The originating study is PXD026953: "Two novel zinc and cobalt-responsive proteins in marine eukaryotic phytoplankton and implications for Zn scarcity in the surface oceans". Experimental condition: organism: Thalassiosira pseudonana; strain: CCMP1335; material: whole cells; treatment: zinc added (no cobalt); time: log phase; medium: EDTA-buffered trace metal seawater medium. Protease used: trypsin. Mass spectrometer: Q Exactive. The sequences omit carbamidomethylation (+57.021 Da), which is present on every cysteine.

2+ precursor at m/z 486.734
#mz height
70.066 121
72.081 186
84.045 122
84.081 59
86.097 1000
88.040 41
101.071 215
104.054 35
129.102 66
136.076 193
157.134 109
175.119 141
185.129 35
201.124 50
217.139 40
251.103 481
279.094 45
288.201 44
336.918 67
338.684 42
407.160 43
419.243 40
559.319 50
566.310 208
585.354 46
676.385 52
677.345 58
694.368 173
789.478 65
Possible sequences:
  DYQFMLR [98%]
Molecular formula: C44H65N11O12S | Calculated mass: 971.4535 Da | Bonds covered: 5 of 6 | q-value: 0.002 | Measured neutral mass: 971.453 Da | Stretches of unproven order: D1-Y2
Annotated peaks:
immonium Q-NH3: 84.045
immonium L/I: 86.097
a(1): 88.040
immonium Q: 101.071
immonium M: 104.054
immonium Y: 136.076
y(1): 175.119
a(2): 251.103
b(2): 279.094
y(2): 288.201
b(3): 407.160
y(3): 419.243
y(4): 566.310
y(5)-NH3: 677.345
y(5): 694.368